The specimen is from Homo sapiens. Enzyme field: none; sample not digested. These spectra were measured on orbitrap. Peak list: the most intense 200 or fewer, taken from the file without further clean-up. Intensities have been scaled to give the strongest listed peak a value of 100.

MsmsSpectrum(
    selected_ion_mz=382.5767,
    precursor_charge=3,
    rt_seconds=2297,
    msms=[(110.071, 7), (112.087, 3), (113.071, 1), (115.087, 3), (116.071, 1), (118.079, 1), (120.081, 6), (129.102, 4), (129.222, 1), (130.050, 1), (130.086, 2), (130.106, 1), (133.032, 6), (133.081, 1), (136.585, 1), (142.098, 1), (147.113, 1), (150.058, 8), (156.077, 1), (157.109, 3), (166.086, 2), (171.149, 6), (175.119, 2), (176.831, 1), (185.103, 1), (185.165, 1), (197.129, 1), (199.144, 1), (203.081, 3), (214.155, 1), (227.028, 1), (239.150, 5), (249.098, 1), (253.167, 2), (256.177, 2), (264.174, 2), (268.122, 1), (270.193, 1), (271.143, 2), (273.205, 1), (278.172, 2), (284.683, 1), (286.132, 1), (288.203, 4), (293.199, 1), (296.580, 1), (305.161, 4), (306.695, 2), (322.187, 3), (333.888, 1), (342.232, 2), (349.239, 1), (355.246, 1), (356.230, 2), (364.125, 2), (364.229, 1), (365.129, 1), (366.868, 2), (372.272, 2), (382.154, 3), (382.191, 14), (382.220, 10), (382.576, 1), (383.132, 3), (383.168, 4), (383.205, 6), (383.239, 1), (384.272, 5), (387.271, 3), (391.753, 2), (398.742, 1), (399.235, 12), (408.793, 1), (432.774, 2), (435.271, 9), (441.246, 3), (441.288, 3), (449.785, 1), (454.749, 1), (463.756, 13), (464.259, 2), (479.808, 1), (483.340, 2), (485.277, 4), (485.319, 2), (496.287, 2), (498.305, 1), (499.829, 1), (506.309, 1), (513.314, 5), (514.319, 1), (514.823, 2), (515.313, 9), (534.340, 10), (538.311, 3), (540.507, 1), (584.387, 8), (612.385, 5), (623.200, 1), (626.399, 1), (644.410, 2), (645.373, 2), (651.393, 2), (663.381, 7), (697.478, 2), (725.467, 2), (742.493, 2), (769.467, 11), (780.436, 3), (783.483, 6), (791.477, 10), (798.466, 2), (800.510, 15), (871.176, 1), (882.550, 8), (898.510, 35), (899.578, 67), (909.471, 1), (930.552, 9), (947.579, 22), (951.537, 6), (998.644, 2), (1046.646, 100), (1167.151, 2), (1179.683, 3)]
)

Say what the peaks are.
166.086  y1 +F
322.187  y2 +R
435.271  y3 +I
534.340  y4 +V
663.381  y5 +E
791.477  y6 +K
947.579  y7 +R
1046.646  y8 +V
199.144  b2 +VV
355.246  b3 +R
483.340  b4 +K
612.385  b5 +E
306.695  b5^2+
356.230  b6^2+ +V
305.161  y2-NH3
645.373  y5-H2O
930.552  y7-NH3
514.823  y8-H2O^2+
515.313  y8-NH3^2+
171.149  a2
584.387  a5
382.576  parent^3+
384.272  int(VRK)
498.305  int(EVIR)
513.314  int(VRKE)
112.087  Imm-R-NH3
120.081  Imm-F
514.319  int(VRKE) 13C

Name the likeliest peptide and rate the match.
VVRKEVIRF (0.99)

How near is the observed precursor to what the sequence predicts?
Calculated m/z 382.5766 implies an error of +0.2 ppm.

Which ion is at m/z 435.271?
m/z 435.271 is due to y3, that is, the last 3 residues (IRF), charge 1+.

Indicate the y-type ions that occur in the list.
y1, y2, y3, y4, y5, y6, y7 and y8.

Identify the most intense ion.
m/z 1046.646, ion y8, the last 8 residues (VRKEVIRF), charge 1+.